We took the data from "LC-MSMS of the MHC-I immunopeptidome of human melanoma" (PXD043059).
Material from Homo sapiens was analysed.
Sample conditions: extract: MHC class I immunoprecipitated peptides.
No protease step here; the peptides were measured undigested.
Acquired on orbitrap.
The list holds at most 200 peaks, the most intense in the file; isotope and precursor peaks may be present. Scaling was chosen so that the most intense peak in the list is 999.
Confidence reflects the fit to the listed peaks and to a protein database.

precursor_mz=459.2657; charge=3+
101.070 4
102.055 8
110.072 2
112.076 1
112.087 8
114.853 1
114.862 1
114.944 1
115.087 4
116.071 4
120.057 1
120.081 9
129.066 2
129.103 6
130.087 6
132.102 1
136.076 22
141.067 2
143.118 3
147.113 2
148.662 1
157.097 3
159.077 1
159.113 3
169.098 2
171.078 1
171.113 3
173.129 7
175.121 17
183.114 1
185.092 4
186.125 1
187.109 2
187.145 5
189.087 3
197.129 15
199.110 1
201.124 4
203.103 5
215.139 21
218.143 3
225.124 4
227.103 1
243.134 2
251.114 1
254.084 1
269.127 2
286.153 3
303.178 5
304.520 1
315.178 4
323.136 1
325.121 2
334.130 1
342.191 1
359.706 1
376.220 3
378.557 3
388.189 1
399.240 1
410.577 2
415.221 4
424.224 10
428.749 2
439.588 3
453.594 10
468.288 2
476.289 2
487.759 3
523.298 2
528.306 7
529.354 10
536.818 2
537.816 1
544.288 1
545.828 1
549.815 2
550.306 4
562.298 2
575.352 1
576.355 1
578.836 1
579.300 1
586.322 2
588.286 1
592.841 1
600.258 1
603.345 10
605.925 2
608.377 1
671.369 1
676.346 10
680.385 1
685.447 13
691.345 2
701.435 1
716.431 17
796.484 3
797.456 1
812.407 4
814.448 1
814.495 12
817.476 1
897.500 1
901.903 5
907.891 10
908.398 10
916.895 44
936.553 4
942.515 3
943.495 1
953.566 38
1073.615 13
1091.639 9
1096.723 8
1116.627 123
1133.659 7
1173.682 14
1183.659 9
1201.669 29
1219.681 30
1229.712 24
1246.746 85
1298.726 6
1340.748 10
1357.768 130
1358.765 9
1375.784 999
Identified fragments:
175.121 y1 +R
303.178 y2 +Q
529.354 y4 +LL
685.447 y5 +R
814.495 y6 +E
1133.659 y8 +YR
378.557 y8³⁺
1246.746 y9 +L
243.134 b2 +EL
562.298 b4 +YR
691.345 b5 +E
424.224 b6²⁺ +R
1073.615 b8 +LL
1201.669 b9 +Q
286.153 y2-NH3
399.240 y3-NH3
796.484 y6-H2O
797.456 y6-NH3
953.566 y7-NH3
1116.627 y8-NH3
1229.712 y9-NH3
225.124 b2-H2O
388.189 b3-H2O
544.288 b4-H2O
415.221 b6-H2O²⁺
942.515 b7-H2O
943.495 b7-NH3
528.306 b8-H2O²⁺
1183.659 b9-H2O
102.055 a1
215.139 a2
1173.682 a9
453.594 prec-NH3³⁺
1375.784 prec
101.070 immonium Q
112.087 immonium R-NH3
136.076 immonium Y
Best hit: ELYRERLLQR (firm, 99%)
Mods: none; Molecular formula: C60H102N20O17; Calculated mass: 1374.7732 Da; Share of listed intensity explained: 76%; Protein match: Protein mono-ADP-ribosyltransferase PARP10 (PARP10, Q53GL7); Taxon: Homo sapiens; Order taken from the database: Y3-R4